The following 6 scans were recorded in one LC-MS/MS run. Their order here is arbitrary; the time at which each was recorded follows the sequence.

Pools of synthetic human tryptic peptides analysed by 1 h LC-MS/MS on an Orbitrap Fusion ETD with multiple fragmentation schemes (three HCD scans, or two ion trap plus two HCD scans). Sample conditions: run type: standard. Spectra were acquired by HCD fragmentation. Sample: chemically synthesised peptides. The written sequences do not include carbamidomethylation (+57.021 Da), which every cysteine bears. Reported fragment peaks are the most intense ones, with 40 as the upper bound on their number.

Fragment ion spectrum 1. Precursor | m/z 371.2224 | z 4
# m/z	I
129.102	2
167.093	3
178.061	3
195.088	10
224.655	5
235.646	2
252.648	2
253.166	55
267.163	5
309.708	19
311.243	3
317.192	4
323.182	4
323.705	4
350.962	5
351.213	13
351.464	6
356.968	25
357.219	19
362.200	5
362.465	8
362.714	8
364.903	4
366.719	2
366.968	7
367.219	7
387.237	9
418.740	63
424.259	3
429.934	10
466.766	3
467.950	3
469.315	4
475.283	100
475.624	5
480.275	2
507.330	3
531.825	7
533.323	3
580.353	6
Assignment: GHKPILLRTQYR
Chance of being right: 99%
Runners-up: none close
Fragment matches: a2 167.093, b2 195.088, b5^2+ 267.163, y7^3+ 317.192, b3 323.182, b6^2+ 323.705, y11^4+ 356.968, y11^4+ iso1 357.219, y5^2+ 362.200, prec-H2O^4+ 366.719, prec-NH3^4+ 366.968, prec-NH3^4+ iso1 367.219, y9^3+ 387.237, y6^2+ 418.740, y10^3+ 429.934, y7-NH3^2+ 466.766, y7^2+ 475.283, y11^3+ 475.624, y8^2+ 531.825, b5 533.323, y9^2+ 580.353
Eluted at 18.4 min

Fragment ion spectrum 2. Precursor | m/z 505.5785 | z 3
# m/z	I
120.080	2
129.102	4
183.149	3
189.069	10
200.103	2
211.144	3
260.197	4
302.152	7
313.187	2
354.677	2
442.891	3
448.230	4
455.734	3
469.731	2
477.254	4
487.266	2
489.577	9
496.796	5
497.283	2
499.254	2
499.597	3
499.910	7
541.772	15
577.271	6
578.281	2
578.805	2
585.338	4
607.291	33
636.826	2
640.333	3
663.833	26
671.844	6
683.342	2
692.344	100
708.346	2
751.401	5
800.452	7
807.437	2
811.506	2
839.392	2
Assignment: MGLMSRYVESWR
Chance of being right: 99%
Runners-up: none close
Fragment matches: b2 189.069, b3 302.152, y10^3+ 442.891, y3 448.230, b8^2+ 469.731, y8^2+ 541.772, y4 577.271, y9^2+ 607.291, y10^2+ 663.833, y11-H2O^2+ 683.342, y11^2+ 692.344, b7 839.392
Eluted at 39.2 min

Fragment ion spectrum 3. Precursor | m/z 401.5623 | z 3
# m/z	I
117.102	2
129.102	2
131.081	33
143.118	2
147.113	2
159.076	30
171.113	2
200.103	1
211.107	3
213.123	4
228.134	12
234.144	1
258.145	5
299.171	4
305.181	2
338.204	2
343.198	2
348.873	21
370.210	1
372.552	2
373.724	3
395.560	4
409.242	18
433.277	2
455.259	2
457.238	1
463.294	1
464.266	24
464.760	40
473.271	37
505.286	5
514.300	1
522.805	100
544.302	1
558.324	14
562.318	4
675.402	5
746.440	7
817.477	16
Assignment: SAVQAALEKASK
Chance of being right: 99%
Runners-up: none close
Fragment matches: y1-H2O 129.102, a2 131.081, internal-AV-CO 143.118, y1 147.113, b2 159.076, internal-AV 171.113, internal-QA 200.103, internal-VQ 228.134, y2 234.144, b3 258.145, internal-AVQ 299.171, y3 305.181, y6^2+ 338.204, y10^3+ 348.873, internal-AVQA 370.210, y11^3+ 372.552, y7^2+ 373.724, prec-H2O^3+ 395.560, y8^2+ 409.242, y4 433.277, b5 457.238, y9-H2O^2+ 464.266, y9-NH3^2+ 464.760, y9^2+ 473.271, y10^2+ 522.805, y5-H2O 544.302, y11^2+ 558.324, y5 562.318, y6 675.402, y7 746.440, y8 817.477
Eluted at 24.3 min

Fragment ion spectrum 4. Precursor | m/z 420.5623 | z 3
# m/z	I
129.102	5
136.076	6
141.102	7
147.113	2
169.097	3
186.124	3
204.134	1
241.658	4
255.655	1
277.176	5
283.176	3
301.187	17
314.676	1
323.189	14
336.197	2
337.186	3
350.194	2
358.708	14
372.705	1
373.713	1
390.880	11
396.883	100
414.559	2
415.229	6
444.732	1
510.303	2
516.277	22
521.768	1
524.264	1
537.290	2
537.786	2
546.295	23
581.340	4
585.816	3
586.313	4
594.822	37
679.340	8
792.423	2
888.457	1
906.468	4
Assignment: APGKNLYTNPGK
Chance of being right: 99%
Runners-up: none close
Fragment matches: y1-H2O 129.102, Y immonium 136.076, a2 141.102, y1 147.113, b2 169.097, y2-H2O 186.124, y2 204.134, y3-H2O 283.176, y3 301.187, b4-NH3 337.186, b7^2+ 372.705, y11^3+ 396.883, prec-H2O^3+ 414.559, y4 415.229, y8-H2O^2+ 444.732, internal-PGKNL 510.303, y5 516.277, y10-H2O^2+ 537.290, y10-NH3^2+ 537.786, y10^2+ 546.295, b6 581.340, y11-H2O^2+ 585.816, y11-NH3^2+ 586.313, y11^2+ 594.822, y6 679.340, y7 792.423, y8-H2O 888.457, y8 906.468
Eluted at 16.4 min

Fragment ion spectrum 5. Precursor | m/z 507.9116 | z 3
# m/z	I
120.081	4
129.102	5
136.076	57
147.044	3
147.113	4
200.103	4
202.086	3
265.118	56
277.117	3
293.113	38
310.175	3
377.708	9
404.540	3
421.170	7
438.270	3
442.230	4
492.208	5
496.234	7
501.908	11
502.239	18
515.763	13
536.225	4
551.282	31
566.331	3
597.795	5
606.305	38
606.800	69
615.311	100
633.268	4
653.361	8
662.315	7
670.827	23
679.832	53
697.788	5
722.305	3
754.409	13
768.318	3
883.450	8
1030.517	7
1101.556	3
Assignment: YEQAFETSQKYK
Chance of being right: 99%
Runners-up: none close
Fragment matches: F immonium 120.081, y1-H2O 129.102, Y immonium 136.076, y1 147.113, internal-QA 200.103, a2 265.118, internal-FE 277.117, b2 293.113, y2 310.175, y6^2+ 377.708, b3 421.170, y3 438.270, y7^2+ 442.230, b4 492.208, prec-H2O^3+ 501.908, prec-NH3^3+ 502.239, y8^2+ 515.763, y9^2+ 551.282, y4 566.331, y10-H2O^2+ 606.305, y10-NH3^2+ 606.800, y10^2+ 615.311, y5 653.361, y11-H2O^2+ 670.827, y11^2+ 679.832, y6 754.409, b6 768.318, y7 883.450, y8 1030.517, y9 1101.556
Eluted at 20.7 min

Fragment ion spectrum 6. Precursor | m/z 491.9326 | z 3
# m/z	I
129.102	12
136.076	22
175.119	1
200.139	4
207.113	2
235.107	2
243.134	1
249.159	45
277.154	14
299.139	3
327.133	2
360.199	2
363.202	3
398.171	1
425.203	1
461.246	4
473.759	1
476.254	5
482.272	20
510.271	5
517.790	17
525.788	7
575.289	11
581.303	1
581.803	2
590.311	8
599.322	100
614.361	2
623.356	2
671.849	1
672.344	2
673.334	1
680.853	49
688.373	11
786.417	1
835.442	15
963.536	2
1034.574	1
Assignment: IYYAKFINTNAR
Chance of being right: 99%
Runners-up: none close
Fragment matches: Y immonium 136.076, y1 175.119, internal-AK 200.139, internal-YA-CO 207.113, internal-YA 235.107, a2 249.159, b2 277.154, internal-YY-CO 299.139, internal-YY 327.133, y3 360.199, internal-YAK 363.202, internal-YYA 398.171, y4 461.246, y8-NH3^2+ 473.759, internal-FINT 476.254, y8^2+ 482.272, internal-YAKF 510.271, y9^2+ 517.790, y5 575.289, y10-H2O^2+ 590.311, y10^2+ 599.322, y11-H2O^2+ 671.849, y11-NH3^2+ 672.344, y11^2+ 680.853, y6 688.373, b6 786.417, y7 835.442, y8 963.536, y9 1034.574
Eluted at 31.7 min